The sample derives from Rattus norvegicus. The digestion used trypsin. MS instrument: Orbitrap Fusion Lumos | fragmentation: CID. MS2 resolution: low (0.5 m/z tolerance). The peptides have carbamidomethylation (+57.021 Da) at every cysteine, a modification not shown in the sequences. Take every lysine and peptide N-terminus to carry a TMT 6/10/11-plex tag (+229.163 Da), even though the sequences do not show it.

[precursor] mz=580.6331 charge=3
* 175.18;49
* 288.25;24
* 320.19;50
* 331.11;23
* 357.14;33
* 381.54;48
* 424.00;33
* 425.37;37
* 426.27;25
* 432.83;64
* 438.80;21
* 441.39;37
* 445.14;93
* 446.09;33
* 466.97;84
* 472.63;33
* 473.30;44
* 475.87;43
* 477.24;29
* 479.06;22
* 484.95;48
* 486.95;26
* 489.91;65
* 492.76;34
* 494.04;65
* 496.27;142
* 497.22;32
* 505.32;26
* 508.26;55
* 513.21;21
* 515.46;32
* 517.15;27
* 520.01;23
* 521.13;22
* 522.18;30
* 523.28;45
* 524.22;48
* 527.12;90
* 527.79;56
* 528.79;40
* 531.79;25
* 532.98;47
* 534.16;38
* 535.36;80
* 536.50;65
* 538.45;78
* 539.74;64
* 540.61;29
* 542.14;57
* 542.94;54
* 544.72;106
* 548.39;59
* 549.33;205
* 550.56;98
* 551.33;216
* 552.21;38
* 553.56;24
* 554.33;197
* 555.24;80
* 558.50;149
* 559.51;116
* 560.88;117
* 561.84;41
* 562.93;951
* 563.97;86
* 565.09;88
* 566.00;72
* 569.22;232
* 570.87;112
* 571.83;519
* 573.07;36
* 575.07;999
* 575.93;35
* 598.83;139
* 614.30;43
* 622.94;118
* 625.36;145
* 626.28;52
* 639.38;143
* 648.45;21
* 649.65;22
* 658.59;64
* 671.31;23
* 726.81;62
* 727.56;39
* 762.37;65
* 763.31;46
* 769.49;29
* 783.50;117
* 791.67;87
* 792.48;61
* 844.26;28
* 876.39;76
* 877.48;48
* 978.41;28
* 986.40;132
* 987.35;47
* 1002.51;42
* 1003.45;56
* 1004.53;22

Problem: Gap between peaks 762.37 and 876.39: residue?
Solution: Gap: 114.02 | Match: asparagine (N) | Residue mass: 114.04

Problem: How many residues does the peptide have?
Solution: Peptide length = 13 residues.

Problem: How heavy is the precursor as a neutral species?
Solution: Using (m/z − 1.00728) × 3, the mass is 1738.877 Da.

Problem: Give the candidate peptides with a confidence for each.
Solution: TNHGPQNHEAHLR
Certainty: very strong
Could also be: none

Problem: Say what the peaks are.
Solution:
- y1 +R, 175.18
- y2 +L, 288.25
- y3 +H, 425.37
- y4 +A, 496.27
- y5 +E, 625.36
- y6 +H, 762.37
- y7 +N, 876.39
- y9++ +PQ, 551.33
- b2 +TN, 445.14
- b4 +HG, 639.38
- b7 +PQN, 978.41
- b8++ +H, 558.50
- b9++ +E, 622.94
- b12++ +AHL, 783.50
- y10-H2O++, 570.87
- b8-H2O++, 549.33
- a3, 554.33
- precursor-H2O+++, 575.07
- b2 M+1, 446.09
- y4 M+1, 497.22
- y5 M+1, 626.28
- y7 M+1, 877.48

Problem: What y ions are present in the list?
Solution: y1, y2, y3, y4, y5, y6, y7 and y9.

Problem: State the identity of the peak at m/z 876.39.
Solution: The ion observed at m/z 876.39 is y7. It represents the last 7 residues (NHEAHLR), charge 1+.